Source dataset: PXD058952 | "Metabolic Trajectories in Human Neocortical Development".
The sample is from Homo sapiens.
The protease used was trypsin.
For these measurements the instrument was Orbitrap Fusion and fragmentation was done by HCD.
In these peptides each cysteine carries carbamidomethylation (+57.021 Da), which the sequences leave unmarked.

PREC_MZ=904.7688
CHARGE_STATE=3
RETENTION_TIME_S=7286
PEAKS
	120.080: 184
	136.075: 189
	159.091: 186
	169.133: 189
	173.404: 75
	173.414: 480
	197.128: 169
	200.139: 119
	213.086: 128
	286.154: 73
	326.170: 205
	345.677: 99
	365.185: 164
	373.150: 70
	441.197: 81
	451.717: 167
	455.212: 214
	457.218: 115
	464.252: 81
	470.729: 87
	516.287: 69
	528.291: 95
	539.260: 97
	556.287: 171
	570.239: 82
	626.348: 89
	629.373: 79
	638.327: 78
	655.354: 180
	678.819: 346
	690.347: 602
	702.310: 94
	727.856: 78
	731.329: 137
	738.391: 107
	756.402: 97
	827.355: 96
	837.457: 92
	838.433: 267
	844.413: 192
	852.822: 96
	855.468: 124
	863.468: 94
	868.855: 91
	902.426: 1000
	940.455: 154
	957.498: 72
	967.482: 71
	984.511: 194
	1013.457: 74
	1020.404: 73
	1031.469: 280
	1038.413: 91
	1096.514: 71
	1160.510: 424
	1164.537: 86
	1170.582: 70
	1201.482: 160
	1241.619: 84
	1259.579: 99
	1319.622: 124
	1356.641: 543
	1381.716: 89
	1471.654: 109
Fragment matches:
365.19: y3 +M[+15.9949]AK
464.25: y4 +V
690.35: y6 +PE
345.68: y6^2+
902.43: y8 +PD
451.72: y8^2+
1031.47: y9 +E
1160.51: y10 +E
1259.58: y11 +V
678.82: y12^2+ +P
1471.65: y13 +D
286.15: b2 +VW
457.22: b4 +GN
556.29: b5 +V
655.35: b6 +V
756.40: b7 +T
855.47: b8 +V
984.51: b9 +E
1170.58: b10 +W
1241.62: b11 +A
200.14: y2-H2O
626.35: y6-CH4SO
838.43: y8-CH4SO
1013.46: y9-H2O
1096.51: y10-CH4SO
539.26: b5-NH3
638.33: b6-NH3
738.39: b7-H2O
837.46: b8-H2O
967.48: b9-NH3
528.29: a5
1356.64: parent^2+
169.13: internal-PV-CO
197.13: internal-PV
213.09: internal-DP
326.17: internal-PVE
373.15: internal-WAD
441.20: internal-DPVE
455.21: internal-PVEE
159.09: immonium W
Likeliest peptide: VWGNVVTVEWADPVEEPDPEVM[+15.9949]AK (prob. 0.99)
Mods: oxidation on M22; Chemical formula: C122H182N28O40S; Precursor error: +2.1 ppm; Intensity explained: 71%; Bonds covered: 17 of 23; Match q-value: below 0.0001; Taxon: Homo sapiens; Neutral mass: 2711.285 Da